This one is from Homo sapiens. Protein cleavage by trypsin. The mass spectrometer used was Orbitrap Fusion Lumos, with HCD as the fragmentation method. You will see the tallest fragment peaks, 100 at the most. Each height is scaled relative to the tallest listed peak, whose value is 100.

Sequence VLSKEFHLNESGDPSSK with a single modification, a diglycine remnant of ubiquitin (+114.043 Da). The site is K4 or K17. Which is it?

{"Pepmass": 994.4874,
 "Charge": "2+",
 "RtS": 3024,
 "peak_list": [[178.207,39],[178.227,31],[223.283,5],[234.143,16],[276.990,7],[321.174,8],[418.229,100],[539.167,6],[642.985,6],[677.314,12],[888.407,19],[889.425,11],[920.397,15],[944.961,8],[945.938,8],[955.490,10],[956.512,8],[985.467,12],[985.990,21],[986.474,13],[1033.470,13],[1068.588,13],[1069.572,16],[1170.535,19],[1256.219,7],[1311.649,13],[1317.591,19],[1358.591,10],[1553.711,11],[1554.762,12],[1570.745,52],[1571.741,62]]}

With the modification on K4 there is a fit to y4 at 418.229, y11 at 1170.535 and b13 at 1570.745; with it on K17 there is not. K4 is the modified position, so the peptide reads VLSK[GG]EFHLNESGDPSSK.

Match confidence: 99%
What each peak is:
y2: 234.14
y3: 321.17
y4: 418.23
y7: 677.31
y15++: 888.41
y9: 920.40
y16++: 944.96
b7: 955.49
precursor-H2O++: 985.47
precursor-NH3++: 985.99
y10: 1033.47
b8: 1068.59
y11: 1170.54
b10: 1311.65
y12: 1317.59
b13-NH3: 1553.71
b13: 1570.75
b13 isotope: 1571.74